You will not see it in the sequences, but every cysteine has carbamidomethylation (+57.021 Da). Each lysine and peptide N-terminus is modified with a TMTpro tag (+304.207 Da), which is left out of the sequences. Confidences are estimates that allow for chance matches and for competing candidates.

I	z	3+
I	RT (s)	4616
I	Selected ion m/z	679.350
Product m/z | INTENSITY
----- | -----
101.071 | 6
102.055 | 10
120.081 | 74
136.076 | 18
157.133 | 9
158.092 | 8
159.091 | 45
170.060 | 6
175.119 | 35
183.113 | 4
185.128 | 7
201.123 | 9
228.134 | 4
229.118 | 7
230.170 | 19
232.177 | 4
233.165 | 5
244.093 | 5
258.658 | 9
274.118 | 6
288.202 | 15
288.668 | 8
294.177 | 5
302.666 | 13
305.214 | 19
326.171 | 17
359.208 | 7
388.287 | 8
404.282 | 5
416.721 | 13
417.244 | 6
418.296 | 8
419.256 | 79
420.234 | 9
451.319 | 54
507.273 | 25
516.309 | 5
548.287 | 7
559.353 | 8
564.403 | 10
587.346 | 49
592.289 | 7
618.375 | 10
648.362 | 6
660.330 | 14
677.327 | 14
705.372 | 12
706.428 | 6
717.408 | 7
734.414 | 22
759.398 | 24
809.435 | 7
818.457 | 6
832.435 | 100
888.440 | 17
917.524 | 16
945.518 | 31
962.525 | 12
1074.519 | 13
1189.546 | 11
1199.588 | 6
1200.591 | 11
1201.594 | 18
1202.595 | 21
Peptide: NPAFLDWEVNEELR (prob. 99%)
Molecular formula: C86[13C]7H139N21[15N]2O28; Calculated mass: 2035.0335 Da; Share of listed intensity explained: 46%; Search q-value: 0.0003; Order not shown by the fragments: N10-E11
Marked peaks: 175.12 [y_1 +R], 288.20 [y_2 +L], 417.24 [y_3 +E], 660.33 [y_5 +NE], 759.40 [y_6 +V], 888.44 [y_7 +E], 1074.52 [y_8 +W], 1189.55 [y_9 +D], 419.26 [b_1 +N], 516.31 [b_2 +P], 587.35 [b_3 +A], 734.41 [b_4 +F], 962.53 [b_6 +LD], 158.09 [y_1-NH3], 559.35 [a_3], 201.12 [internal LD-CO], 229.12 [internal LD], 244.09 [internal NE], 102.06 [imm E], 120.08 [imm F], 159.09 [imm W], 305.21 [whole tag]

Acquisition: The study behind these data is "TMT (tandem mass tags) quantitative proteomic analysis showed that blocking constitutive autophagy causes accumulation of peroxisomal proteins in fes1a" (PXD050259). Source species: Arabidopsis thaliana. The sample: material: seedlings; medium: MS solid medium. The proteins underwent trypsin digestion. MS2 spectra: HCD, acquired on Q Exactive HF.